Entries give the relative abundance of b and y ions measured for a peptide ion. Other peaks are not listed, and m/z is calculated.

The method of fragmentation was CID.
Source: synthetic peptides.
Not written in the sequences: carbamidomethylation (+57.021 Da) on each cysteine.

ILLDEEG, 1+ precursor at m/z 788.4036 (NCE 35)
mz 334.124 abund 30 [y3]
mz 340.259 abund 80 [b3]
mz 449.151 abund 110 [y4]
mz 455.286 abund 160 [b4]
mz 562.235 abund 300 [y5]
mz 584.329 abund 400 [b5]
mz 675.320 abund 50 [y6]
mz 713.372 abund 1000 [b6]

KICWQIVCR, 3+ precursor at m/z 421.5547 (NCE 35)
mz 175.119 abund 50 [y1]
mz 201.612 abund 20 [b3++]
mz 217.613 abund 140 [y3++]
mz 242.186 abund 60 [b2]
mz 274.155 abund 130 [y4++]
mz 294.652 abund 60 [b4++]
mz 335.150 abund 210 [y2]
mz 338.184 abund 50 [y5++]
mz 358.681 abund 880 [b5++]
mz 402.217 abund 180 [b3]
mz 415.223 abund 80 [b6++]
mz 431.224 abund 120 [y6++]
mz 434.218 abund 1000 [y3]
mz 464.757 abund 170 [b7++]
mz 511.239 abund 110 [y7++]
mz 544.773 abund 20 [b8++]
mz 547.302 abund 630 [y4]
mz 567.781 abund 60 [y8++]
mz 588.296 abund 100 [b4]
mz 716.355 abund 380 [b5]
mz 829.439 abund 90 [b6]

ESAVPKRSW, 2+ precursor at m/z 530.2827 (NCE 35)
mz 205.097 abund 10 [y1]
mz 217.082 abund 10 [b2]
mz 288.119 abund 130 [b3]
mz 337.193 abund 170 [y5++]
mz 387.187 abund 110 [b4]
mz 422.245 abund 90 [y7++]
mz 428.238 abund 80 [b8++]
mz 448.230 abund 40 [y3]
mz 465.761 abund 130 [y8++]
mz 576.325 abund 20 [y4]
mz 673.378 abund 1000 [y5]
mz 768.436 abund 10 [b7]
mz 772.446 abund 50 [y6]
mz 843.484 abund 30 [y7]
mz 855.468 abund 10 [b8]

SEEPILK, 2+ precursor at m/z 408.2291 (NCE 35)
mz 147.113 abund 50 [y1]
mz 217.082 abund 470 [b2]
mz 260.197 abund 40 [y2]
mz 346.124 abund 110 [b3]
mz 364.713 abund 20 [y6++]
mz 373.281 abund 20 [y3]
mz 470.334 abund 280 [y4]
mz 556.261 abund 20 [b5]
mz 599.376 abund 1000 [y5]
mz 669.345 abund 80 [b6]
mz 728.419 abund 30 [y6]

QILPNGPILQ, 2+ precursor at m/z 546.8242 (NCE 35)
mz 242.150 abund 268 [b2]
mz 260.160 abund 512 [y2]
mz 355.234 abund 1000 [b3]
mz 373.245 abund 183 [y3]
mz 452.287 abund 146 [b4]
mz 470.297 abund 293 [y4]
mz 527.319 abund 134 [y5]
mz 566.330 abund 85 [b5]
mz 623.351 abund 85 [b6]
mz 641.362 abund 73 [y6]
mz 720.404 abund 61 [b7]
mz 738.414 abund 866 [y7]
mz 833.488 abund 415 [b8]
mz 851.499 abund 37 [y8]
mz 946.572 abund 732 [b9]
mz 964.583 abund 49 [y9]

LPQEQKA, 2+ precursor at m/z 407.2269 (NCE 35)
mz 211.144 abund 60 [b2]
mz 218.150 abund 20 [y2]
mz 302.158 abund 50 [y5++]
mz 339.203 abund 10 [b3]
mz 346.208 abund 50 [y3]
mz 350.685 abund 1000 [y6++]
mz 362.703 abund 80 [b6++]
mz 468.245 abund 70 [b4]
mz 475.251 abund 40 [y4]
mz 596.304 abund 70 [b5]
mz 603.310 abund 140 [y5]
mz 700.362 abund 130 [y6]
mz 724.399 abund 20 [b6]

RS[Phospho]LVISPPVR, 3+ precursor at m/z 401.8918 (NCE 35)
mz 175.119 abund 260 [y1]
mz 186.124 abund 40 [y3++]
mz 219.099 abund 10 [b3++]
mz 234.650 abund 900 [y4++]
mz 268.633 abund 80 [b4++]
mz 274.187 abund 20 [y2]
mz 278.166 abund 1000 [y5++]
mz 324.107 abund 190 [b2]
mz 325.175 abund 260 [b5++]
mz 334.708 abund 350 [y6++]
mz 368.691 abund 760 [b6++]
mz 371.240 abund 380 [y3]
mz 384.242 abund 550 [y7++]
mz 417.218 abund 30 [b7++]
mz 437.191 abund 10 [b3]
mz 465.744 abund 40 [b8++]
mz 468.293 abund 980 [y4]
mz 515.278 abund 40 [b9++]
mz 524.284 abund 30 [y9++]
mz 536.259 abund 730 [b4]
mz 555.325 abund 700 [y5]
mz 649.343 abund 610 [b5]
mz 668.409 abund 40 [y6]
mz 736.375 abund 160 [b6]

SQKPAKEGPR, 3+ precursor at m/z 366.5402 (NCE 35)
mz 175.119 abund 100 [y1]
mz 216.098 abund 278 [b2]
mz 272.172 abund 67 [y2]
mz 293.669 abund 78 [y5++]
mz 320.692 abund 67 [b6++]
mz 329.193 abund 333 [y3]
mz 344.193 abund 44 [b3]
mz 377.714 abund 311 [y7++]
mz 385.214 abund 78 [b7++]
mz 441.761 abund 1000 [y8++]
mz 458.236 abund 355 [y4]
mz 462.251 abund 33 [b9++]
mz 505.791 abund 67 [y9++]
mz 512.283 abund 56 [b5]
mz 586.331 abund 22 [y5]
mz 640.378 abund 33 [b6]
mz 657.368 abund 22 [y6]

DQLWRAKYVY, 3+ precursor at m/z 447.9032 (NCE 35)
mz 182.081 abund 160 [y1]
mz 244.093 abund 230 [b2]
mz 350.182 abund 30 [b5++]
mz 357.177 abund 70 [b3]
mz 400.227 abund 80 [y6++]
mz 493.266 abund 270 [y7++]
mz 531.280 abund 20 [b8++]
mz 543.256 abund 20 [b4]
mz 549.808 abund 1000 [y8++]
mz 572.308 abund 150 [y4]
mz 580.814 abund 290 [b9++]
mz 613.838 abund 20 [y9++]
mz 643.345 abund 30 [y5]